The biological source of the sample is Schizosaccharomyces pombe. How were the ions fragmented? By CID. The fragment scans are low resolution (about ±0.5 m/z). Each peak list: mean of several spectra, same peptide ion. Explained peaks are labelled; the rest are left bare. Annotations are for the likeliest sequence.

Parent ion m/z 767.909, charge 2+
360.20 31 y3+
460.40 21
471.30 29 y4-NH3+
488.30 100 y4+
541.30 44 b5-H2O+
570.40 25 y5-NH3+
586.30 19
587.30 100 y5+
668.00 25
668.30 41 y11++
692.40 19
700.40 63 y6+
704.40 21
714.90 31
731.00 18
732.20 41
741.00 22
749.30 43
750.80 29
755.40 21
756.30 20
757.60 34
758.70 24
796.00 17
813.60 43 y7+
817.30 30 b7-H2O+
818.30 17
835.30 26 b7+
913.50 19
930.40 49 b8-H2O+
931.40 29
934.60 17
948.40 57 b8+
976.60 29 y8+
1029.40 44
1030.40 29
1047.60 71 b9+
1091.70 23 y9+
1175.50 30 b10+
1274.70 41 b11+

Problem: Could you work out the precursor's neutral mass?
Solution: 1533.803 Da, obtained as 2 × (m/z − 1.00728).

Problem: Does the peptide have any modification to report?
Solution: Modifications to report: none.

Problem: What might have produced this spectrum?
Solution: SLNEDYLIVQVNK (prob. 0.99)

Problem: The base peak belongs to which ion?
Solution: m/z 488.30 = y4+; the last 4 residues (QVNK), charge 1+.

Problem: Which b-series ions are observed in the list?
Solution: b7, b8, b9, b10 and b11.

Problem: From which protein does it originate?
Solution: THO complex subunit 2 (tho2, Q09779), residues 196 to 208.

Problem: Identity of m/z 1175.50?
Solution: m/z 1175.50 is assigned as b10+, that is, the first 10 residues (SLNEDYLIVQ), charge 1+.